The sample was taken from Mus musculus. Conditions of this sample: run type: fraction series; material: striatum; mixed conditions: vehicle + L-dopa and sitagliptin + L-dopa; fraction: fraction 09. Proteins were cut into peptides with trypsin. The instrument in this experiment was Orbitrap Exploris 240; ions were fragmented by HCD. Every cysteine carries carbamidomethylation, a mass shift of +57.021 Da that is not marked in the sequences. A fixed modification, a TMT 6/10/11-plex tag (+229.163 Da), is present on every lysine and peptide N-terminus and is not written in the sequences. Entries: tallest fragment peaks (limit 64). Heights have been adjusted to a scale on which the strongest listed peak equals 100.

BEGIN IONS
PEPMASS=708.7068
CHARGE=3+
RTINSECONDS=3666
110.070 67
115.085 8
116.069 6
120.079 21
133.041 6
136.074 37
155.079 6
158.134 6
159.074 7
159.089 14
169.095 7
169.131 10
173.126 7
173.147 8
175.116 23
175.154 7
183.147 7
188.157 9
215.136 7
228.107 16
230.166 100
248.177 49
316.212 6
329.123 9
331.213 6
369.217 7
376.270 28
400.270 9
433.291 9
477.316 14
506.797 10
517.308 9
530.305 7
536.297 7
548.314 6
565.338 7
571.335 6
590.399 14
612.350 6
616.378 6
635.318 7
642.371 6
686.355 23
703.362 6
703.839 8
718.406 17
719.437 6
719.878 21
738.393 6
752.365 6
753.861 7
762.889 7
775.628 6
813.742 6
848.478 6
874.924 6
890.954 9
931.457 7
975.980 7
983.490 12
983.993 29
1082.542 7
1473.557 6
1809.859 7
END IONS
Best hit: NVQDFERASEEITK
Est. probability: 99%
Formula: C86[13C]8H152N22[15N]2O31 | Calculated mass: 2123.1264 Da | Bonds covered: 8 of 13 | Neutral mass: 2123.099 Da
Explained peaks: 120.079: Imm-F, 230.166: intact tag, 316.212: a1, 376.270: y1, 477.316: y2, 571.335: b3, 590.399: y3, 686.355: b4, 719.437: y4, 719.878: y10 2+, 848.478: y5, 874.924: b13 2+, 890.954: y13 2+